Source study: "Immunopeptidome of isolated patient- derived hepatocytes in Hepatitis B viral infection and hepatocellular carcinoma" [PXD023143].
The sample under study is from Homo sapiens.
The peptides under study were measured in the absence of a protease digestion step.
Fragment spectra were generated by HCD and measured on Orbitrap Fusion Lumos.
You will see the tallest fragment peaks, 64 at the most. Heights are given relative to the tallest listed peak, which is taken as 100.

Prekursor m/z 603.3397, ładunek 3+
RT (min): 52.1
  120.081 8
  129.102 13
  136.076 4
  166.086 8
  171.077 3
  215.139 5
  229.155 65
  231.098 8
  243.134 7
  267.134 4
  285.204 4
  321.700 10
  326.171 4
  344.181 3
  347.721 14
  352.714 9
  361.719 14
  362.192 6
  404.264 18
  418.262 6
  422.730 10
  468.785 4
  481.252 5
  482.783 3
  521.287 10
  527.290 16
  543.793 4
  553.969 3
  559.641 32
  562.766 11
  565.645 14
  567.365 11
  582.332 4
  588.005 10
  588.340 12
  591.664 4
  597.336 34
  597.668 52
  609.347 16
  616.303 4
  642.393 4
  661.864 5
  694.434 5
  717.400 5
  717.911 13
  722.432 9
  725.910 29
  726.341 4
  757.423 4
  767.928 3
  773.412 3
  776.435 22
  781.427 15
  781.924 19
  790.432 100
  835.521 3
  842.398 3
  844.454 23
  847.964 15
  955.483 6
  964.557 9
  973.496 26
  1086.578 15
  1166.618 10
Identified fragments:
- 215.139: int. LE-28
- 229.155: y2
- 243.134: int. LE
- 285.204: int. RK
- 321.700: y5^2
- 352.714: b6-18^2
- 361.719: b6^2
- 418.262: b7^2
- 422.730: y7^2
- 481.252: b4
- 482.783: b8^2
- 543.793: y9^2
- 597.336: precursor-18^3
- 597.668: precursor-17^3
- 609.347: b5
- 642.393: y5
- 661.864: b11^2
- 694.434: a6
- 717.400: b12-17^2
- 722.432: b6
- 725.910: b12^2
- 757.423: y6
- 781.427: b13-18^2
- 781.924: b13-17^2
- 790.432: b13^2
- 835.521: b7
- 844.454: y7
- 955.483: y8-18
- 964.557: b8
- 973.496: y8
- 1086.578: y9
- 1166.618: b10
Match: (-17.03)-QNVRKILESDRKEPL, probability 0.99
Modified residues: cyclisation to pyroglutamate on the N-terminus | Formula: C78H134N24O25 | Theoretical neutral mass: 1806.9952 Da | Error: +1.1 ppm | Bond coverage: 10 of 14 | Neutral mass: 1806.997 Da | Order not shown by the fragments: Q1-R4, P14-L15